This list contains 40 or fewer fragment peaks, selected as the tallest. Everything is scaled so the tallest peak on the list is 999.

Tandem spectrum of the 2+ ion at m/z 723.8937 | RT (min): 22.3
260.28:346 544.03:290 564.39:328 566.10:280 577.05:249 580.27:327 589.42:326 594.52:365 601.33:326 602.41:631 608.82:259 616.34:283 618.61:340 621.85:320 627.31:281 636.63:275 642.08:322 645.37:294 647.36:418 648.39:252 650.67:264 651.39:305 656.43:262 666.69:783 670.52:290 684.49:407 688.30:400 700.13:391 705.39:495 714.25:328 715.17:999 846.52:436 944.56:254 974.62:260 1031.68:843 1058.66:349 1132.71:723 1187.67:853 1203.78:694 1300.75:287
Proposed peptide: DKATGKEQSIEIK [0.99]
Theoretical neutral mass: 1445.7726 Da | Error: +0.2 ppm | Share of listed intensity explained: 51% | Cleavages seen: 10 of 12 | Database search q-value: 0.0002 | Measured neutral mass: 1445.773 Da
Fragment assignments: [(260.28, "y2"), (589.42, "y5"), (594.52, "b11(2+)"), (601.33, "b6"), (602.41, "y11(2+)"), (666.69, "y12(2+)"), (715.17, "prec-H2O(2+)"), (846.52, "y7"), (974.62, "y8"), (1031.68, "y9"), (1058.66, "b10"), (1132.71, "y10"), (1187.67, "b11"), (1203.78, "y11"), (1300.75, "b12")]

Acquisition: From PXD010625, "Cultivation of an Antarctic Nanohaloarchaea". The sample: run type: fraction series; organism: Candidatus Nanohaloarchaeum antarcticus with Halorubrum lacusprofundi (enrichment co-culture); material: cells (whole cell protein extract); extract: SDS-PAGE gel slice, in-gel trypsin digest; fraction: gel slice 95-175 kDa. Proteolysis was carried out with trypsin. Source instrument: Orbitrap Fusion Lumos. The fragment scans are low resolution (about ±0.5 m/z).